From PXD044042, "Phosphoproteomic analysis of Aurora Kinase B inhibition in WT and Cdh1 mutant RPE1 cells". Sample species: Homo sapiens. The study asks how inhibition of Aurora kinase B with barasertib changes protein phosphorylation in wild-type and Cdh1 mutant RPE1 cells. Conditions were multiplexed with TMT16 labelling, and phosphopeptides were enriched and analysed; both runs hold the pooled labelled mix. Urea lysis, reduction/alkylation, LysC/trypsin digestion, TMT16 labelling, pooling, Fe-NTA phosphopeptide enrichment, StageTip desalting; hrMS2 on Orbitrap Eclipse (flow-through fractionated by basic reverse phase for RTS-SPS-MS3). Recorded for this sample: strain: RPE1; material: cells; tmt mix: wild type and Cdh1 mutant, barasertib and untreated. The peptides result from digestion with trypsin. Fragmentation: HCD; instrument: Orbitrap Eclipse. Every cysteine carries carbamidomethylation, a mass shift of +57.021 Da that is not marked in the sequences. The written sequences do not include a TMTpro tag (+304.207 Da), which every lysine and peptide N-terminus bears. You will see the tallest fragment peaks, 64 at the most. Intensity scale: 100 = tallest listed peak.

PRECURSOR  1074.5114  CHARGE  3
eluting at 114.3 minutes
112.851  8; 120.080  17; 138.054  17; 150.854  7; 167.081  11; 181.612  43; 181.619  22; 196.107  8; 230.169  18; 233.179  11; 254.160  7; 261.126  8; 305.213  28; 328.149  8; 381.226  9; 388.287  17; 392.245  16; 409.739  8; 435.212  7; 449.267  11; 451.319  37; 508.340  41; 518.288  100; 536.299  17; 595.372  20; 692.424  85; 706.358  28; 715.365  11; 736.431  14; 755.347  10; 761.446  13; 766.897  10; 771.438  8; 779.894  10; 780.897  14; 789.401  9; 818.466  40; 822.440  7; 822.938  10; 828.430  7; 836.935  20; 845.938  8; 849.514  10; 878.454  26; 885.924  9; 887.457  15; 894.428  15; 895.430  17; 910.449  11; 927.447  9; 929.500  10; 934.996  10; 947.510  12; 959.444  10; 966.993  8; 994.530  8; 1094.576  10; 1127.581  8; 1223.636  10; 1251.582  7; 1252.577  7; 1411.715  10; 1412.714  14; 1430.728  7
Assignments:
y1 +K 451.319
y2 +G 508.340
y3 +S 595.372
y4 +P 692.424
b1 +S 392.245
b2 +G 449.267
b5++ +S[Phospho]PR 435.212
b11++ 755.347
y5-H3PO4 761.446
y5-H3PO4++ 381.226
y6-H3PO4 818.466
y6-H3PO4++ 409.739
y7-H3PO4 947.510
y8-H3PO4 1094.576
b3-H3PO4 518.288
b5-H3PO4 771.438
b11-H3PO4 1411.715
b11-H3PO4++ 706.358
b12-H3PO4++ 779.894
int(PR) 254.160
int(LM[Oxidation]) 261.126
int(PTE) 328.149
Imm-F 120.080
cleaved tag 305.213
b11-H3PO4 iso1 1412.714
Peptide: SGS[Phospho]PRPTEPTDFLM[Oxidation]LFEGS[Phospho]PSGK - 90%
Calculated monoisotopic mass: 3220.5050 Da | Precursor mass error: +2.3 ppm | Intensity explained: 53% | Taxon: Homo sapiens | Precursor neutral mass: 3220.512 Da | Order not shown by the fragments: S3-R5, P6-D11, F12-S19